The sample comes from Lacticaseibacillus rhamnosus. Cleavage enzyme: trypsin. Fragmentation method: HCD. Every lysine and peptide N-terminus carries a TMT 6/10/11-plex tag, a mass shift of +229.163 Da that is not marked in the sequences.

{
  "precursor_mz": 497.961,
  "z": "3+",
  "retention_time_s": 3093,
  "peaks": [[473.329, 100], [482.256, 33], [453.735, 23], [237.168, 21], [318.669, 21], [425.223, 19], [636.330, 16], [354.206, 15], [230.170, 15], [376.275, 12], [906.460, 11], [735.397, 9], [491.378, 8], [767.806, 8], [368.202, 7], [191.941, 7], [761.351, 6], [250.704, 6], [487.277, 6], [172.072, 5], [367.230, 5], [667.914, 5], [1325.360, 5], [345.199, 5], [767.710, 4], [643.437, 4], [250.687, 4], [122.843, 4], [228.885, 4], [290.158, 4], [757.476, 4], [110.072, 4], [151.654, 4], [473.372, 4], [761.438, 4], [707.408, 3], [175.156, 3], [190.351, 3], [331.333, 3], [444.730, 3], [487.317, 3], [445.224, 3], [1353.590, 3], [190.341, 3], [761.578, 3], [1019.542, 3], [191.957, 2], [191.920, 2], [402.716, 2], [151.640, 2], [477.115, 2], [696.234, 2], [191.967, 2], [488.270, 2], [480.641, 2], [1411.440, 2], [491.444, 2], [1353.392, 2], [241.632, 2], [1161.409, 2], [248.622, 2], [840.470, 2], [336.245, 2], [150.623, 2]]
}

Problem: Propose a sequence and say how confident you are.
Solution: HDPGVNGLPK
Confidence: 99%
Alternative assignments: nothing close

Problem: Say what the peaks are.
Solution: immonium H at 110.072 | internal NG at 172.072 | cleaved tag at 230.170 | y2++ at 237.168 | b2++ at 241.632 | b3++ at 290.158 | b4++ at 318.669 | b1+ at 367.230 | b5++ at 368.202 | y1+ at 376.275 | b6++ at 425.223 | b7-H2O++ at 444.730 | b7-NH3++ at 445.224 | b7++ at 453.735 | y2+ at 473.329 | b2+ at 482.256 | b4+ at 636.330 | y4+ at 643.437 | a5+ at 707.408 | b5+ at 735.397 | y5+ at 757.476 | b7+ at 906.460 | b8+ at 1019.542

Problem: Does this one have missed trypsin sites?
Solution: It has none.

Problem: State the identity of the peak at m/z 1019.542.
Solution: At m/z 1019.542 the ion is b8+, which denotes the first 8 residues (HDPGVNGL), charge 1+.

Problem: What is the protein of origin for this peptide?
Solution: Metallophosphoesterase family protein (HWN39_02480, A0A7Y7QE05), residues 99 to 108; number of other genes with the same peptide: 2.

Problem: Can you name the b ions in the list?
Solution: b1, b2, b3, b4, b5, b6, b7 and b8.